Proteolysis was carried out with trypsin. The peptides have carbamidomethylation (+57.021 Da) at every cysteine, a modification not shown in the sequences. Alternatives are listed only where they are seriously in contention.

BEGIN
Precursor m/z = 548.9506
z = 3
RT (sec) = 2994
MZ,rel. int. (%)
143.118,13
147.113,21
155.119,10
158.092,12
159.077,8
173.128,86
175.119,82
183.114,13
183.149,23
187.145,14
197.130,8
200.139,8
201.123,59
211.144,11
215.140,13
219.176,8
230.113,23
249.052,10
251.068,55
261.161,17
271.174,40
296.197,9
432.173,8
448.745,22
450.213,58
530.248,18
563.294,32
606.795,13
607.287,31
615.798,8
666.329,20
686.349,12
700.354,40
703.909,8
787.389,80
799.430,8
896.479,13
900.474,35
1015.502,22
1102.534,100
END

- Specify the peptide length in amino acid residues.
  It contains 15 residues.

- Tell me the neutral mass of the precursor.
  Taking the proton mass 1.00728 off the m/z and then multiplying by 3 gives 1643.830 Da.

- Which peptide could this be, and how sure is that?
  LSLTQSDISHIGSMR
Match confidence: 0.99

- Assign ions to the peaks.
  y1-17 158.09
a2 173.13
y1 175.12
b2-18 183.11
int. LT-28 187.15
int. LT-18 197.13
b2 201.12
int. LT 215.14
int. TQ 230.11
b3-18 296.20
int. TQSD 432.17
y4 450.21
y5 563.29
y11-18(2+) 606.80
y11-17(2+) 607.29
y11(2+) 615.80
y12(2+) 666.33
y6 700.35
y7 787.39
y8 900.47
y9 1015.50
y10 1102.53

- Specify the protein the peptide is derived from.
  Core histone macro-H2A.2 (MACROH2A2, Q9P0M6), residues 197 to 211.

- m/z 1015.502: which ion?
  That peak, m/z 1015.502, is y9: the last 9 residues (DISHIGSMR), charge 1+.